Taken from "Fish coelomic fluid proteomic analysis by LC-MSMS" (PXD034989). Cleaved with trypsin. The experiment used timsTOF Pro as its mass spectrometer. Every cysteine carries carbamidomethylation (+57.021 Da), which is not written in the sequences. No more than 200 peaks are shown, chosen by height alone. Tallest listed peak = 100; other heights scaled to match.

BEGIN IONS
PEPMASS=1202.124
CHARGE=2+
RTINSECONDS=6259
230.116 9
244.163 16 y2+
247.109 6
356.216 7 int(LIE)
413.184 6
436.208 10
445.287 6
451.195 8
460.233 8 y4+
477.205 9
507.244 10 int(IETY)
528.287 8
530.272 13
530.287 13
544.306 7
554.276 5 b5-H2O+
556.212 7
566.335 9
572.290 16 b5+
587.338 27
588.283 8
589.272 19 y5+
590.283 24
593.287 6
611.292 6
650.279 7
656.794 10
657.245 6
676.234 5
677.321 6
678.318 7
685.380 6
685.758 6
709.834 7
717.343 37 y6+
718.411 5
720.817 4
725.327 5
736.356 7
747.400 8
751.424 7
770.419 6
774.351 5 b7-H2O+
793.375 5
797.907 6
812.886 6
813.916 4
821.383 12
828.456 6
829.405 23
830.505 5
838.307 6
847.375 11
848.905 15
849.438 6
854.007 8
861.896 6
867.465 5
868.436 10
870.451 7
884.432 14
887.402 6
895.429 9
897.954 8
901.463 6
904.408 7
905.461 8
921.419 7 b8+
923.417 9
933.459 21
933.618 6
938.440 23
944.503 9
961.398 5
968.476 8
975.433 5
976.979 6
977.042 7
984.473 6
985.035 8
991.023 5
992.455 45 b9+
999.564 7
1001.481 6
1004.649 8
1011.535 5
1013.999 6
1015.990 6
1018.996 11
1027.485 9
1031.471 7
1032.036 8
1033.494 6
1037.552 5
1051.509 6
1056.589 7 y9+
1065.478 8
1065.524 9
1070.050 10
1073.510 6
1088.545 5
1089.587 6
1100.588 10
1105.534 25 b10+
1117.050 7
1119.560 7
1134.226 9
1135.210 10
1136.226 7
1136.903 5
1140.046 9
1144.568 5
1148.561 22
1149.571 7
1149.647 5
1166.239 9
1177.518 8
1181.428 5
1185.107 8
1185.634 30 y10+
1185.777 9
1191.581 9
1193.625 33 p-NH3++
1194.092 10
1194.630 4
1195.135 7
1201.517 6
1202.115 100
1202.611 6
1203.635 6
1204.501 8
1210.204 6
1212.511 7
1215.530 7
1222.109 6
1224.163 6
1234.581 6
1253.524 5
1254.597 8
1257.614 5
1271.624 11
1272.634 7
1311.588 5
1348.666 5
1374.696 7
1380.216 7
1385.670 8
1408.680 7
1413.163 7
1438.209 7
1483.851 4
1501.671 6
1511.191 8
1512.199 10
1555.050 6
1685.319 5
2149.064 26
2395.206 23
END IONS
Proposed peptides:
1) DLIETYGEAIIELLLQETDPK [99%]
Modifications: none
Neutral mass: 2402.233 Da